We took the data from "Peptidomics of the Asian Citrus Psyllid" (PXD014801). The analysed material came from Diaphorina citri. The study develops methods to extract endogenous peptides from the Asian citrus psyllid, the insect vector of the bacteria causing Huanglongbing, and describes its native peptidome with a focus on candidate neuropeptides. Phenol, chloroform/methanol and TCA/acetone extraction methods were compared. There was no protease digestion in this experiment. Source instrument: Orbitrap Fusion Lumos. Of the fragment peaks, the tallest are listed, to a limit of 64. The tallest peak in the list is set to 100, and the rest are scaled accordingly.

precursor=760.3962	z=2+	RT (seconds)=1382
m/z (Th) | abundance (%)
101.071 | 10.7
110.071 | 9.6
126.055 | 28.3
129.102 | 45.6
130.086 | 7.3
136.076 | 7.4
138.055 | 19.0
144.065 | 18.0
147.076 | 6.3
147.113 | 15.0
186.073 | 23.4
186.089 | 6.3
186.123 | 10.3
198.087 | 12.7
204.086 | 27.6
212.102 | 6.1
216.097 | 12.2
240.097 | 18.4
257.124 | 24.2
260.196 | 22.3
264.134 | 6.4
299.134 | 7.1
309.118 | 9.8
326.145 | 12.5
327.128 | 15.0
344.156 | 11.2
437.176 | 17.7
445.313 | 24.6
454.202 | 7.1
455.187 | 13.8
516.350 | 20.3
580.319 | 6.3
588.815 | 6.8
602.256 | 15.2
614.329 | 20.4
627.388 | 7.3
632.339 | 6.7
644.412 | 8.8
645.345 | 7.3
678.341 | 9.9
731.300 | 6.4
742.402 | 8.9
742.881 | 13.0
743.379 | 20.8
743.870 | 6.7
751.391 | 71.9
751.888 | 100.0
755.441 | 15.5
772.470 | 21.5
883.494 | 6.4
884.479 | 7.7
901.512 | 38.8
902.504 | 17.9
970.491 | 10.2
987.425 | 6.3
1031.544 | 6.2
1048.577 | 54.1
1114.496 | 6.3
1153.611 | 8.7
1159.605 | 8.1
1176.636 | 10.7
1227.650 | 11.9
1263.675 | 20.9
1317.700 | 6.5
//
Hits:
  QGASQFEQQAGKLK	99%
Mods: none; Elemental formula: C65H106N20O22; Theoretical neutral mass: 1518.7791 Da; Precursor error: -0.8 ppm; Matched intensity: 69%; Cleavages seen: 11 of 13; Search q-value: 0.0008; Observed mass: 1518.778 Da; Order not shown by the fragments: Q1-G2, G11-K12
Marked peaks: 751.888 [parent-NH3(2+)], 751.391 [parent-H2O(2+)], 1048.577 [y(9)], 129.102 [y(1)-H2O], 901.512 [y(8)], 445.313 [y(4)], 257.124 [b(3)], 260.196 [y(2)], 772.470 [y(7)], 1263.675 [y(11)], 516.350 [y(5)], 240.097 [b(3)-NH3], 755.441 [y(7)-NH3], 602.256 [b(6)-NH3], 147.113 [y(1)], 327.128 [b(4)-NH3], 455.187 [b(5)-NH3], 198.087 [SQ-H2O internal], 326.145 [b(4)-H2O], 216.097 [SQ internal], 344.156 [b(4)], 101.071 [a(1)], 1176.636 [y(10)], 186.123 [GK internal], 678.341 [b(13)-H2O(2+)], 644.412 [y(6)], 1159.605 [y(10)-NH3], 884.479 [y(8)-NH3], 130.086 [y(1)-NH3], 627.388 [y(6)-NH3], 454.202 [b(5)-H2O], 588.815 [y(10)(2+)], 632.339 [y(11)(2+)], 883.494 [y(8)-H2O], 731.300 [b(7)-NH3], 1114.496 [b(11)-H2O], 186.089 [b(2)], 987.425 [b(9)-NH3], 1031.544 [y(9)-NH3]